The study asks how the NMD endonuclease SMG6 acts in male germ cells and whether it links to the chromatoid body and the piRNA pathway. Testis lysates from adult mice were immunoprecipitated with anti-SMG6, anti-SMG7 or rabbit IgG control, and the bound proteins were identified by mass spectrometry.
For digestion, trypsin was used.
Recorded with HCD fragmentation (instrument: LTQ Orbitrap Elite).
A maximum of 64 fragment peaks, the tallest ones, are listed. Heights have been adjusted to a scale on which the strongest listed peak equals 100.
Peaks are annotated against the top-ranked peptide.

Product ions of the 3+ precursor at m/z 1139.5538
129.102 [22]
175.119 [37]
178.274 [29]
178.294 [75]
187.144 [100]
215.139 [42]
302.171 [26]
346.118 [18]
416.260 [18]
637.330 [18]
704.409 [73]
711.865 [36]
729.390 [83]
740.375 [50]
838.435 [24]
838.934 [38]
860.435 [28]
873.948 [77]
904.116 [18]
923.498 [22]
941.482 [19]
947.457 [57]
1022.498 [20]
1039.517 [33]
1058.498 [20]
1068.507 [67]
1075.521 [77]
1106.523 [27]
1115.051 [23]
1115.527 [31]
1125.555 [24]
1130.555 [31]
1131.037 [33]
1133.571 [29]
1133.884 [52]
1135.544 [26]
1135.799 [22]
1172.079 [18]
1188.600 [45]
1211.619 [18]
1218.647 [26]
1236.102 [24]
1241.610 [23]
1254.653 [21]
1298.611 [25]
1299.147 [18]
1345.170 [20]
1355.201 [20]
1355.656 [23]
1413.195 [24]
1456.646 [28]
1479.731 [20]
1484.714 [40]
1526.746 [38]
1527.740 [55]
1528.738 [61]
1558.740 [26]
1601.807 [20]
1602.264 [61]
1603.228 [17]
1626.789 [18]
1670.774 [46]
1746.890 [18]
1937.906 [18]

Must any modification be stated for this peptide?
Modifications to report: none.

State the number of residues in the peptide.
31 residues in total.

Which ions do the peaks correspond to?
175.119: y1 +R, 416.260: y3 +QI, 729.390: y6 +PSE, 860.435: y7 +M, 947.457: y8 +S, 1075.521: y9 +Q, 1188.600: y10 +L, 711.865: y12++ +PH, 1479.731: y13 +G, 740.375: y13++, 838.435: y15++ +PV, 1746.890: y16 +A, 873.948: y16++, 1241.610: y22++, 1298.611: y23++ +N, 1355.201: y24++ +L, 1484.714: y27++ +GSD, 215.139: b2 +TL, 302.171: b3 +S, 1670.774: b15, 1937.906: b18 +APV, 1115.051: b21++ +GPH, 1058.498: y9-NH3, 1106.523: b21-NH3++, 187.144: a2, 1133.571: prec-H2O+++, 1133.884: prec-NH3+++, 838.934: y15++ iso1

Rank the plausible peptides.
TLSFGSDLNYATREDAPVGPHLQSMPSEQIR
Confidence: 99%

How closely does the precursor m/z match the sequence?
The calculated m/z equals 1139.5562; accordingly, the error equals -2.1 ppm.

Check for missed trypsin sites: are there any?
1; cleavage was missed after R13.